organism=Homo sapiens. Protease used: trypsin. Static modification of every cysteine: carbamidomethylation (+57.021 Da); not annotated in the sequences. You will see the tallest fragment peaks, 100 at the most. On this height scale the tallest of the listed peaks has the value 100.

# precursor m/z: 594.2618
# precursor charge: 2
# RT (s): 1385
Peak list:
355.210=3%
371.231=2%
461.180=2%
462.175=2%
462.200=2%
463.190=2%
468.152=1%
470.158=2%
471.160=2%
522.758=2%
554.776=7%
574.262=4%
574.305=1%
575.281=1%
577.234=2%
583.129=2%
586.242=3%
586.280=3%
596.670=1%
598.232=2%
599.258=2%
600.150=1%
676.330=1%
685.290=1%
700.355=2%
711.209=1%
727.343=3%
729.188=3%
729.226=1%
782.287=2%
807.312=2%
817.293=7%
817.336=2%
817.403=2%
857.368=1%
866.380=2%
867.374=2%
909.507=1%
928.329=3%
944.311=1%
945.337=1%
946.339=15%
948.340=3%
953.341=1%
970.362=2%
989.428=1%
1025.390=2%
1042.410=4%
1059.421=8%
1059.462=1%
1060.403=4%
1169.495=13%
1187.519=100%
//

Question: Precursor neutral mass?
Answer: The calculation (m/z − 1.00728) × 2 returns 1186.509 Da.

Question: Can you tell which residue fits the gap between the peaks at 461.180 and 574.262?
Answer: With a residue mass of 113.084, leucine or isoleucine (L/I) matches the gap of 113.082.

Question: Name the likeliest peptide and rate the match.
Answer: KLEY[Phospho]IY[Phospho]AK [99%]

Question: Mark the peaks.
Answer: precursor+ (1187.519), y6+ (946.339), y7+ (1059.421), y5+ (817.293), y4+ (574.262), b5+ (727.343), y6-H2O+ (928.329), b6+ (970.362), y3+ (461.180), b3+ (371.231), internal Y[Phospho]IY[Phospho] (600.150), b6-NH3+ (953.341)

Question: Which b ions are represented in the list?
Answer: b3, b5 and b6.

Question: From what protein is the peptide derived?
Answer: MAX gene-associated protein (MGA, Q8IWI9), residues 2513 to 2520.